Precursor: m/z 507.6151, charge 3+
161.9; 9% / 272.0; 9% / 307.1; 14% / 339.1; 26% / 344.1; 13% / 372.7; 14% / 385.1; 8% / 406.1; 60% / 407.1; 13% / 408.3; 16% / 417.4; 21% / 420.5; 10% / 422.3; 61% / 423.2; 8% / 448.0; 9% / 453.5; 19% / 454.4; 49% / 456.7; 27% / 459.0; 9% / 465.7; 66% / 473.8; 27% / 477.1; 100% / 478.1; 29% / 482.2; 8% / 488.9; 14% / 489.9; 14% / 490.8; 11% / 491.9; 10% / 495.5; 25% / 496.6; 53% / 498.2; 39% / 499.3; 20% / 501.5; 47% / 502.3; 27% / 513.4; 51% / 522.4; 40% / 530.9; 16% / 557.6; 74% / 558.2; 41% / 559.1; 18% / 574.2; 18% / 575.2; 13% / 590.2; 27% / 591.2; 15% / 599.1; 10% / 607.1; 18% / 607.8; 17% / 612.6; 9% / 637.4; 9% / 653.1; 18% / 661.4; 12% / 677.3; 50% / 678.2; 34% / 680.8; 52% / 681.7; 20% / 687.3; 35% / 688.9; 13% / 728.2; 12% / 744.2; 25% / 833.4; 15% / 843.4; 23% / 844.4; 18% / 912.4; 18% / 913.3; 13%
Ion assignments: 307.1 y_2, 339.1 y_6++, 344.1 b_7++, 372.7 b_8++, 406.1 y_3, 407.1 y_3 isotope, 417.4 y_8++, 422.3 b_9++, 465.7 b_10++, 473.8 y_9++, 477.1 y_4, 478.1 y_4 isotope, 501.5 p-H2O+++, 513.4 b_11-H2O++, 522.4 b_11++, 557.6 b_12++, 574.2 b_6, 590.2 y_5, 607.8 b_13++, 677.3 y_6, 687.3 b_7 or b_14++, 833.4 y_8, 843.4 b_9, 912.4 b_10-H2O, 913.3 b_10-H2O isotope
Interpretation: FGANAILGVSLAVC[Carbamidomethyl]K as its M+1 isotope (90%); alternatively IQVHPTASRTGTPR (5%)
Mods: carbamidomethylation on C14; Formula: C68H114N18O19S; Calculated monoisotopic mass: 1518.8228 Da; Backbone bonds with an ion: 8 of 14; Measured neutral mass: 1519.823 Da (M+1 peak)

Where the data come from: enzyme=trypsin. Fragmentation method: CID. Fragment masses are of low resolution, good to about 0.5 m/z.